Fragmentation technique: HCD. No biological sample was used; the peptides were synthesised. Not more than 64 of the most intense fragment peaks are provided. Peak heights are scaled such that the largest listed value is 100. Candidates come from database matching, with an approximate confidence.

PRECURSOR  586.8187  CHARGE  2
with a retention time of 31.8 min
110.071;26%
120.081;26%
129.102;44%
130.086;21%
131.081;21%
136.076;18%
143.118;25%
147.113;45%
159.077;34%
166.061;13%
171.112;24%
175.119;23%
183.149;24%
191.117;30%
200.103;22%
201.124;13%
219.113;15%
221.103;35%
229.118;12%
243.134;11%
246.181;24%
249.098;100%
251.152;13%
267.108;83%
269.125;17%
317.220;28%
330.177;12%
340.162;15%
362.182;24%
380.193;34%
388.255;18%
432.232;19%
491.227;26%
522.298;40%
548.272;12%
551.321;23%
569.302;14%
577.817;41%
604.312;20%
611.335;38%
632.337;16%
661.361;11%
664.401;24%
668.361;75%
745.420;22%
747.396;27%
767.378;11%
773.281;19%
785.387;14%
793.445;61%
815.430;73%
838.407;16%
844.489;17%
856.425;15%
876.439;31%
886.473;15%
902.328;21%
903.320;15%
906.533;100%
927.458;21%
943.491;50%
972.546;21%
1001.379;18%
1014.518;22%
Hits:
#1 EHLELYAAVK - confident
Calculated mass: 1171.6237 Da
Intensity explained: 53%
Bond coverage: 9 of 9
Measured neutral mass: 1171.623 Da
Residues the ladder does not order: none
Matched peaks:
249.098	b(2)-H2O
906.533	y(8)
267.108	b(2)
793.445	y(7)
147.113	y(1)
129.102	y(1)-H2O
577.817	precursor-H2O 2+
522.298	y(9) 2+
380.193	b(3)
317.220	y(3)
110.071	imm(H)
491.227	b(4)-H2O
143.118	int AV-CO
664.401	y(6)
246.181	y(2)
362.182	b(3)-H2O
171.112	int AV
551.321	y(5)
927.458	b(8)
130.086	y(1)-NH3
604.312	b(5)-H2O
388.255	y(4)
136.076	imm(Y)
838.407	b(7)-H2O
856.425	b(7)
785.387	b(6)
251.152	int HL
243.134	int LE
767.378	b(6)-H2O